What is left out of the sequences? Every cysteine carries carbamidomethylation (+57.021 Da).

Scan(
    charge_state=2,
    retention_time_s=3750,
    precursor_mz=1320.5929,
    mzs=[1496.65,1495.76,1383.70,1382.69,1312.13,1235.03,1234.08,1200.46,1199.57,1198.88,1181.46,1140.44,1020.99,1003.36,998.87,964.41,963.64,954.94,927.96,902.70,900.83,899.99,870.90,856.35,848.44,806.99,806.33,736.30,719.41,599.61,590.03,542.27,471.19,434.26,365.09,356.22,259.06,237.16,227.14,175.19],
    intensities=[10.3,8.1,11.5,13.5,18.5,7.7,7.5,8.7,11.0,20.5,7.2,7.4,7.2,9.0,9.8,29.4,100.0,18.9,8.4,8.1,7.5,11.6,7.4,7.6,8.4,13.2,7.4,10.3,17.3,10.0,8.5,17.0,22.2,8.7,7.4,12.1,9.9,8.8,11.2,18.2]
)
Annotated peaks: y1 +R = 175.19, y6 = 736.30, y14²⁺ = 806.33, y15²⁺ +E = 870.90, y17²⁺ +GG = 927.96, y18²⁺ +A = 963.64, y19²⁺ +D = 1020.99, y23²⁺ = 1234.08, b4 = 471.19, y6-NH3 = 719.41, y7-NH3 = 848.44, y9-NH3 = 1181.46, y12-NH3 = 1382.69, y13-NH3 = 1495.76, b2-H2O = 227.14, y22²⁺ or y9 = 1198.88, y12-NH3 iso1 = 1383.70
Peptide: [+42.0106]-MAPEEDAGGEVLGGSFWEAGNYRR
Estimated probability: 90%
Modifications: acetylation on the N-terminus; Molecular formula: C114H166N32O39S; Precursor error: +0.1 ppm; Intensity explained: 52%; Bond coverage: 9 of 23; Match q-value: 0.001; Neutral mass: 2639.171 Da; Stretches of unproven order: A2-E4, V11-E18, A19-R23

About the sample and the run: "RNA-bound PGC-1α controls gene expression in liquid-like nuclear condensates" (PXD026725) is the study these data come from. Sample: Mus musculus. Protease: trypsin. Fragment m/z values are accurate only to about 0.5.